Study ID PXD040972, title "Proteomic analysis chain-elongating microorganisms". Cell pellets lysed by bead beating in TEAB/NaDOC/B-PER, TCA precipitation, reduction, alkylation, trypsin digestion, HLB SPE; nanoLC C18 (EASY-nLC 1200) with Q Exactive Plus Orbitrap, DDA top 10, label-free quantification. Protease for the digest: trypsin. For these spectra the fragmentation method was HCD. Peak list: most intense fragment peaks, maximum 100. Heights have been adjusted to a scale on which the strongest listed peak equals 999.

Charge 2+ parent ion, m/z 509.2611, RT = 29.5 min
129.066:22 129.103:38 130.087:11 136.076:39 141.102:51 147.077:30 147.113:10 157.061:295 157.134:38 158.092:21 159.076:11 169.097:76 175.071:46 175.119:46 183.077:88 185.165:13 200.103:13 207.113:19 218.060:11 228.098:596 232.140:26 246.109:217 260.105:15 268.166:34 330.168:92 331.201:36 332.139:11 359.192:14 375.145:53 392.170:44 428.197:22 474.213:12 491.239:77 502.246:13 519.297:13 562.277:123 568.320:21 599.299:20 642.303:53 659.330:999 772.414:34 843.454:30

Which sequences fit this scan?
SSALPAVC[Carbamidomethyl]GR (secure)

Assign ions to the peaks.
y6 (659.330), b3-H2O (228.098), b2-H2O (157.061), b3 (246.109), y5 (562.277), y6++ (330.168), y4 (491.239), int PA (169.097), y3-NH3 (375.145), y6-NH3 (642.303), int PA-CO (141.102), b2 (175.071), y1 (175.119), y3 (392.170), int PAV (268.166), y7 (772.414), y8 (843.454), a2 (147.077), y2 (232.140), int PAVC[Carbamidomethyl] (428.197), y1-NH3 (158.092), int VC[Carbamidomethyl] (260.105), b4 (359.192), y4-NH3 (474.213), int C[Carbamidomethyl]G (218.060), int SA (159.076)